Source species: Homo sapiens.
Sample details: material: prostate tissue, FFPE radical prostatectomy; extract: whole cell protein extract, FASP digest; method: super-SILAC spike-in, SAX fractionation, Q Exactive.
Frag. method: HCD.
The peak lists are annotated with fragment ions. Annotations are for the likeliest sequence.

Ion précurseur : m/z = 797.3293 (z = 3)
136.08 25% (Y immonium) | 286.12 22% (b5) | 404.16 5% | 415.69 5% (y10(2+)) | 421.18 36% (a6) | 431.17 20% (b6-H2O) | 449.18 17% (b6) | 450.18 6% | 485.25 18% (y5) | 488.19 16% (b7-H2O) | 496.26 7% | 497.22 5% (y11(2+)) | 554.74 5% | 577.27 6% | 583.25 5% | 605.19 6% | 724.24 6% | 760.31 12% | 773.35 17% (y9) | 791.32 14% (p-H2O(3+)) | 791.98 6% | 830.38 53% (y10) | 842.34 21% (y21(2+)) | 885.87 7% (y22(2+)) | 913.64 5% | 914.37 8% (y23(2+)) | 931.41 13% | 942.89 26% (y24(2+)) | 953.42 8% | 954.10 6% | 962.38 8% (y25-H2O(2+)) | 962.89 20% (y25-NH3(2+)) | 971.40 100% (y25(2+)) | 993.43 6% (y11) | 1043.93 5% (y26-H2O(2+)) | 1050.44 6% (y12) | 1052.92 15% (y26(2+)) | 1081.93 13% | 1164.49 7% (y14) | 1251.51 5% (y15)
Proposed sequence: GGGGGYGGGSSGGGSSSGGGYGGGSSSGGHK, 0.90
Modifications: none; Calculated monoisotopic mass: 2388.9551 Da; Precursor error: +4.6 ppm; Backbone bonds with an ion: 13 of 30; Species: Homo sapiens; Stretches of unproven order: S11-S16, G23-S26, S27-K31